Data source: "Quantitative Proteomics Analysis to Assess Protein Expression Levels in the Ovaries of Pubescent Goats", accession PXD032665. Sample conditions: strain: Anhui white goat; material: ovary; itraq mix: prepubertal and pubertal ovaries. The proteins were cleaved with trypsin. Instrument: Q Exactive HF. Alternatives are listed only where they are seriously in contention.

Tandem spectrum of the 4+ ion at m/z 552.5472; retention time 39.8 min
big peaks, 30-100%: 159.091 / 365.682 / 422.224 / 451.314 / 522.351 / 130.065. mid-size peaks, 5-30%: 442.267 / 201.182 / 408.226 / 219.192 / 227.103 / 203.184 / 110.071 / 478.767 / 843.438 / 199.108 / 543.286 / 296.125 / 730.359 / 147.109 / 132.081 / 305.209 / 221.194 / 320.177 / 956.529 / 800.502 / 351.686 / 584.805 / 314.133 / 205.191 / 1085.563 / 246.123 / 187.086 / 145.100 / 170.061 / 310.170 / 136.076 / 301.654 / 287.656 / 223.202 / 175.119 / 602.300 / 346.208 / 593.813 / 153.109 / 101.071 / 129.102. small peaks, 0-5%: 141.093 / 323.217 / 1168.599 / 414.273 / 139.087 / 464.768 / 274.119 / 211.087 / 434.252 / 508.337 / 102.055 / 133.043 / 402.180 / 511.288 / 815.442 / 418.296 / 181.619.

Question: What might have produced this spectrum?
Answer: (itraq8)-HC(cam)QLLETPESWAK(itraq8)
How sure: secure
Alternatives: none found

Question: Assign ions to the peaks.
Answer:
451.314	y1
522.351	y2
511.288	y6++
442.267	b1
602.300	b2
301.654	b2++
730.359	b3
365.682	b3++
843.438	b4
422.224	b4++
956.529	b5
478.767	b5++
1085.563	b6
543.286	b6++
593.813	b7++
346.208	y3-NH3++
1168.599	b7-H2O
584.805	b7-H2O++
414.273	a1
815.442	a4
199.108	int(TP)
227.103	int(PE)
246.123	int(SW-CO)
274.119	int(SW)
296.125	int(PES-H2O)
314.133	int(PES)
402.180	int(C(cam)QL)
101.071	imm Q
102.055	imm E
110.071	imm H
133.043	imm C(cam)
159.091	imm W
305.209	cleaved tag